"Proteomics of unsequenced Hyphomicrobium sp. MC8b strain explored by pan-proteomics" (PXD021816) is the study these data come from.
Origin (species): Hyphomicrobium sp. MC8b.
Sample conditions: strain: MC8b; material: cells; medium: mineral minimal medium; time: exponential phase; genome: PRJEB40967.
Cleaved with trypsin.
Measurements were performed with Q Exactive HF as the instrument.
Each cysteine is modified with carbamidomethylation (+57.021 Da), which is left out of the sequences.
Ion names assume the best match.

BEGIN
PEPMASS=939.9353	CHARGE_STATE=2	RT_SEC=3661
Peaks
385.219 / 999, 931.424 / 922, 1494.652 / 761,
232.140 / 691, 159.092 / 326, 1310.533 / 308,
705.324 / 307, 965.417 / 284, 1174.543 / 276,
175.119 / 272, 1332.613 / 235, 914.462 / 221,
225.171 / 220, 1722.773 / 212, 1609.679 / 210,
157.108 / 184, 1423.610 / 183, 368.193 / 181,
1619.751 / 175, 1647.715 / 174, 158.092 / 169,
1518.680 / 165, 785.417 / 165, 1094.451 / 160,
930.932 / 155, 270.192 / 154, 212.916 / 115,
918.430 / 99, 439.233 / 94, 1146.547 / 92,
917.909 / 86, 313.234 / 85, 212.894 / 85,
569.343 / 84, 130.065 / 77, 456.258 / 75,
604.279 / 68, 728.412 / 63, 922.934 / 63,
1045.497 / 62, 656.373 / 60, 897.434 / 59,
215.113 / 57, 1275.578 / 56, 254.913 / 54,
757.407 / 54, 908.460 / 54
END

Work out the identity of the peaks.
175.12,y1 +R
232.14,y2 +G
604.28,y5 +GWE
705.32,y6 +T
965.42,y8 +ME
1094.45,y9 +E
1494.65,y13
1609.68,y14 +D
1722.77,y15 +L
270.19,b2 +RL
385.22,b3 +D
656.37,b6 +SIA
785.42,b7 +E
914.46,b8 +E
1045.50,b9 +M
1174.54,b10 +E
1275.58,b11 +T
1332.61,b12 +G
1518.68,b13 +W
1647.72,b14 +E
157.11,y1-H2O
158.09,y1-NH3
215.11,y2-NH3
368.19,b3-NH3
897.43,b8-NH3
1146.55,a10
930.93,p-H2O²⁺
931.42,p-NH3²⁺
159.09,immonium W

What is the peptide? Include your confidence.
RLDSIAEEMETGWEGR
Reliability: 0.99